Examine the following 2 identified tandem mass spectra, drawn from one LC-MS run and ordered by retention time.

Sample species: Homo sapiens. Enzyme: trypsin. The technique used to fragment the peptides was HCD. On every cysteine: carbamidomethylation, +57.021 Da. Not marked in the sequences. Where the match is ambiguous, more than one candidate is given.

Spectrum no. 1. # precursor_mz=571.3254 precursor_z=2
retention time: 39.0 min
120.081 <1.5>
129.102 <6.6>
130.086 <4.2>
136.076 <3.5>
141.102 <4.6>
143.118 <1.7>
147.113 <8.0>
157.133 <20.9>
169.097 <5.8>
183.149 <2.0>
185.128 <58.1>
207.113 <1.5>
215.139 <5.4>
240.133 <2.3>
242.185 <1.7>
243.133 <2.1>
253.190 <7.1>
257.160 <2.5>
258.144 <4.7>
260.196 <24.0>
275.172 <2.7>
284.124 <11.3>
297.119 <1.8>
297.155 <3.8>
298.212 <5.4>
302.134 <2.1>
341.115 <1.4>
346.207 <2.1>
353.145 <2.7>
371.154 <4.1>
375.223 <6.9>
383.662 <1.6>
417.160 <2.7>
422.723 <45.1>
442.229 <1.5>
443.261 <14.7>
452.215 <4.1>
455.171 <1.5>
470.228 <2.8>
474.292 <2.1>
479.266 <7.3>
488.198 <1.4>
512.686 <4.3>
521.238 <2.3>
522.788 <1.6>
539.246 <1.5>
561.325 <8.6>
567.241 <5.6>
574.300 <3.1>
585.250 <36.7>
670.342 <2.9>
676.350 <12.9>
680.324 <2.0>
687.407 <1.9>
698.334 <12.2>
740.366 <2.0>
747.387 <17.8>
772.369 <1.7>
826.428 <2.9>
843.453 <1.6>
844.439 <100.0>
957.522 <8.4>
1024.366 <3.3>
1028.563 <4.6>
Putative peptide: LALPADSVN(deam)IK
Assignment confidence: 99%
Fragment annotation: 147.113 [y_1], 260.196 [y_2], 375.223 [y_3], 474.292 [y_4], 561.325 [y_5], 676.350 [y_6], 747.387 [y_7], 844.439 [y_8], 422.723 [y_8^2], 957.522 [y_9], 479.266 [y_9^2], 1028.563 [y_10], 185.128 [b_2], 298.212 [b_3], 129.102 [y_1-18], 130.086 [y_1-17], 242.185 [y_2-18], 826.428 [y_8-18], 157.133 [a_2], 141.102 [int. PA-28], 169.097 [int. PA], 284.124 [int. PAD], 302.134 [int. DSV], 371.154 [int. PADS], 417.160 [int. DSVN(deam)], 470.228 [int. PADSV], 585.250 [int. PADSVN(deam)]

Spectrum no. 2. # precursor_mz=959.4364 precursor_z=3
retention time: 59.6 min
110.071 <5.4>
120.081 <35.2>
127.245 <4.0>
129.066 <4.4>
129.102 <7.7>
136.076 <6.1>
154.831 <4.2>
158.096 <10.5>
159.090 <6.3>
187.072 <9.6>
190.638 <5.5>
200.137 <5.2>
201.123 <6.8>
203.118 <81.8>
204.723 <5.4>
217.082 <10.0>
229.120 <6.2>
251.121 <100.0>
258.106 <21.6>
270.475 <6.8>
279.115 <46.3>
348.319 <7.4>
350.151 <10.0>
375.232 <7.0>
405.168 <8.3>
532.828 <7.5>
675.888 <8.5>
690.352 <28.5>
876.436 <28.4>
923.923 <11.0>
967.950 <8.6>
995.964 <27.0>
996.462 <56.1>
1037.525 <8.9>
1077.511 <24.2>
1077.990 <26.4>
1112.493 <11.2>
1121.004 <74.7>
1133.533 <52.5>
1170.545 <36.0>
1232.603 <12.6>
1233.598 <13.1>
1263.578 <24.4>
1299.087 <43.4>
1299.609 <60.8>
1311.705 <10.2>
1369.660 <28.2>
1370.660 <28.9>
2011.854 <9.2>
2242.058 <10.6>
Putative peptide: FMAGEVSYGSWYQHVQEWWELSR selected as M+1
Assignment confidence: 90%
Fragment annotation: 375.232 [y_3], 690.352 [y_5], 876.436 [y_6], 1133.533 [y_8], 1232.603 [y_9], 1369.660 [y_10], 923.923 [y_13^2], 995.964 [y_15^2], 1077.511 [y_16^2], 1121.004 [y_17^2], 1170.545 [y_18^2], 1263.578 [y_20^2], 1299.087 [y_21^2], 279.115 [b_2], 350.151 [b_3], 1112.493 [y_17-17^2], 251.121 [a_2], 129.066 [int. AG], 187.072 [int. GE], 201.123 [int. LS], 229.120 [int. EV], 258.106 [int. QE], 110.071 [immonium H], 120.081 [immonium F], 136.076 [immonium Y], 159.090 [immonium W], 996.462 [y_15^2+i], 1233.598 [y_9+i], 1370.660 [y_10+i]